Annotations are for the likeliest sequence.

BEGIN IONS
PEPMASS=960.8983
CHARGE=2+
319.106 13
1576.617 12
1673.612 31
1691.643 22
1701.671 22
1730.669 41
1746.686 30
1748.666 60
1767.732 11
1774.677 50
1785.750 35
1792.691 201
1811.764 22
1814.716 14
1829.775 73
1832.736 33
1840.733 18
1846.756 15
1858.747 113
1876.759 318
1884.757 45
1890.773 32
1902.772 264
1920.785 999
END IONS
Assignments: none
Putative IDs: no peptide assigned

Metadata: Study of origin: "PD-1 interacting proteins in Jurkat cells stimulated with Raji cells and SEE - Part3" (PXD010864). Sampled organism(s): Homo sapiens. Recorded for this sample: strain: Jurkat T cells with Raji B cells; material: cell lysate; extract: Strep-Tactin affinity purification of PD-1 complexes. Cleavage enzyme: trypsin. Acquisition instrument: Orbitrap Fusion Lumos. Where isotope peaks gave a fragment's charge, it was converted to its singly charged m/z.